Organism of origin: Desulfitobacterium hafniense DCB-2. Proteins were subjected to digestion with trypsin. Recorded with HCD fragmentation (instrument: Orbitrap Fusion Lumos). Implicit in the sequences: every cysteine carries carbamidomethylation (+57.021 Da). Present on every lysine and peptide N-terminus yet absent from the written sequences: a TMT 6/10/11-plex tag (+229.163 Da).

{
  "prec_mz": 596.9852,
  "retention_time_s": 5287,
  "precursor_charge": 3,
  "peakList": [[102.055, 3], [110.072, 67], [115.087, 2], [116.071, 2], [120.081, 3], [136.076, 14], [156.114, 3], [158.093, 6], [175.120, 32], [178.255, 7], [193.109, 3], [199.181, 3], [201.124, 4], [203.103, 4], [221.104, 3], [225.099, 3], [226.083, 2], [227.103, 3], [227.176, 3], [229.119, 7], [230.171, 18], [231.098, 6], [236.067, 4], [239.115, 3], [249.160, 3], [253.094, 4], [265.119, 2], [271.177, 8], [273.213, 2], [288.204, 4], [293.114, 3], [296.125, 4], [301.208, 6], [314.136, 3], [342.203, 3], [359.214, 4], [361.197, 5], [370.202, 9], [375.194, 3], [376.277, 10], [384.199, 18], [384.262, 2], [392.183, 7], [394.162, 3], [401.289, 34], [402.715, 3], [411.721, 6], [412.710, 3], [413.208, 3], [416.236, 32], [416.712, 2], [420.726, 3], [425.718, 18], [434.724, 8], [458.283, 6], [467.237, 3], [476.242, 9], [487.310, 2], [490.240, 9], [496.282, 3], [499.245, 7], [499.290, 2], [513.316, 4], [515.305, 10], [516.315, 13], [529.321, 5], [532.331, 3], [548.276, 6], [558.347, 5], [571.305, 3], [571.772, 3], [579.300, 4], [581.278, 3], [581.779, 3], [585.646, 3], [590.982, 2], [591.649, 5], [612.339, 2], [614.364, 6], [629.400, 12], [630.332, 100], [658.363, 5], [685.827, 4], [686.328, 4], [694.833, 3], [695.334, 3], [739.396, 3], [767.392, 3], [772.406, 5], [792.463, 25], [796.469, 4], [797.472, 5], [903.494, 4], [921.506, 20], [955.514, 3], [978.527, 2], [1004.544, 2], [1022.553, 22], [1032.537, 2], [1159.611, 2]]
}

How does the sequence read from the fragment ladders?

The 3+ precursor ion, m/z 596.9852, has neutral mass 1787.934 Da.

y series, reading in from the C-terminus, initial value water plus a proton (19.018):
y1 175.120: +156.102 = R
y2 288.204: +113.084 = L/I
y3 401.289: +113.085 = L/I
y4 516.315: +115.026 = D
y5 629.400: +113.085 = L/I
y6 792.463: +163.063 = Y
y7 921.506: +129.043 = E
y8 1022.553: +101.047 = T
y9 1159.611: +137.058 = H
What remains between the final y ion and the whole peptide (MH+)? 629.33 = residues left unassigned

b ladder (N-terminus first), start = proton (1.007):
b1 301.208: +300.201 = A with the terminal +229.16
b2 416.236: +115.028 = D
b3 515.305: +99.069 = V
b4 630.332: +115.027 = D
b5 767.392: +137.060 = H

ADVDHTEYIDLLR, calculated mass 1787.926 Da, is the peptide that was matched. The ladders do not distinguish L from I.

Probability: 0.99
Matched peaks:
102.06	E immonium
110.07	H immonium
136.08	Y immonium
158.09	y1-NH3
175.12	y1
199.18	internal-LL-CO
201.12	internal-ID-CO
203.10	internal-TE-CO
221.10	internal-HT-H2O
225.10	internal-DH-CO
227.18	internal-LL
229.12	internal-ID
230.17	tag ion
231.10	internal-TE
239.12	internal-HT
253.09	internal-DH
265.12	internal-EY-CO
271.18	y2-NH3
273.21	a1
288.20	y2
293.11	internal-EY
301.21	b1
342.20	internal-IDL
375.19	b5-H2O(2+)
384.20	b5(2+)
384.26	y3-NH3
392.18	internal-YID
394.16	internal-TEY
401.29	y3
416.24	b2
425.72	b6-H2O(2+)
434.72	b6(2+)
487.31	a3
490.24	b7-H2O(2+)
499.25	b7(2+)
499.29	y4-NH3
515.31	b3
516.32	y4
571.31	y9-H2O(2+)
571.77	b8-H2O(2+)
590.98	p-H2O(3+)
629.40	y5
630.33	b4
685.83	b10-H2O(2+)
686.33	b10-H2O(2+) iso1
694.83	b10(2+)
695.33	b10(2+) iso1
739.40	a5
767.39	b5
792.46	y6
903.49	y7-H2O
921.51	y7
1004.54	y8-H2O
1022.55	y8
1159.61	y9